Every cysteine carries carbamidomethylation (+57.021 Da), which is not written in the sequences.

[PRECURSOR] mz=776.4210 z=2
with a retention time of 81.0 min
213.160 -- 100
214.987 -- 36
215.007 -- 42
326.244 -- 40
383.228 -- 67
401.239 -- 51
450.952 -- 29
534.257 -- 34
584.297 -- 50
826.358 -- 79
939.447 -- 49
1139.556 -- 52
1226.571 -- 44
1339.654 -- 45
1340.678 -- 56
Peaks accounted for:
534.257	y5
826.358	y7 +YE
939.447	y8 +L
1139.556	y9 +K(lac)
1226.571	y10 +S
1339.654	y11 +L
213.160	b2 +LV
326.244	b3 +L
383.228	internal LSK(lac)-H2O
401.239	internal LSK(lac)
Best hit: LVLSK(lac)LYEEGSNK
Confidence in the match: fairly confident
Modified residues: lactylation on K5
Molecular formula: C69H114N16O24
Calculated monoisotopic mass: 1550.8192 Da
Explained intensity: 73%
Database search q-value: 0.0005
Protein's organism: Homo sapiens
Residues the ladder does not order: L1-V2, Y7-E8, E9-K13

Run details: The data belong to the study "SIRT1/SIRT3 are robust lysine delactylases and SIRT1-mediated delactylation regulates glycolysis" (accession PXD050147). Source species: Homo sapiens. Conditions of this sample: strain: HepG2; material: cells; health: hepatoblastoma; genotype: wild type; extract: lysine lactylation peptide enrichment (pan anti-Kla). Proteins were cut into peptides with trypsin. Peptides were fragmented with HCD and the spectra were recorded on Q Exactive HF.